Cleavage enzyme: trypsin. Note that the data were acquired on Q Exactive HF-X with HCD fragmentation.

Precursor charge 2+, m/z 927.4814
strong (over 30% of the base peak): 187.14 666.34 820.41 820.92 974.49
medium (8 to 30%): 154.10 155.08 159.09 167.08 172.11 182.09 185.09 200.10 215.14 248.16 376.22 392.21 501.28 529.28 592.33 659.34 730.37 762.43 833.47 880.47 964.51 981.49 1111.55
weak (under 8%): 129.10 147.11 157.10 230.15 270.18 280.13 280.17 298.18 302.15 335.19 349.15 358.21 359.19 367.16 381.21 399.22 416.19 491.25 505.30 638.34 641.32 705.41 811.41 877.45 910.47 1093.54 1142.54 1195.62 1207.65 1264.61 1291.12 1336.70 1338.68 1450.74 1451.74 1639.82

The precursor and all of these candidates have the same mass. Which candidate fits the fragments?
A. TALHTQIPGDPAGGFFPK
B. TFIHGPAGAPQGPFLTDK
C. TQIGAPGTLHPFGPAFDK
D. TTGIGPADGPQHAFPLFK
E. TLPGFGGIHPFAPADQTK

Answer: E

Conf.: 0.99
Annotation:
y16++ 13C	820.92
y16++	820.41
y9	974.49
a2	187.14
y6	659.34
y2	248.16
y10	1111.55
b2	215.14
internal PGFGGI	529.28
y3	376.22
b9	880.47
y7	730.37
y16	1639.82
y16-H2O++	811.41
y1	147.11
y1-H2O	129.10
y3-NH3	359.19
y13	1338.68
y8	877.45
internal PGF	302.15
y3-H2O	358.21
y4	491.25
y10-H2O	1093.54
internal PGFGG	416.19
b12	1195.62
y2-H2O	230.15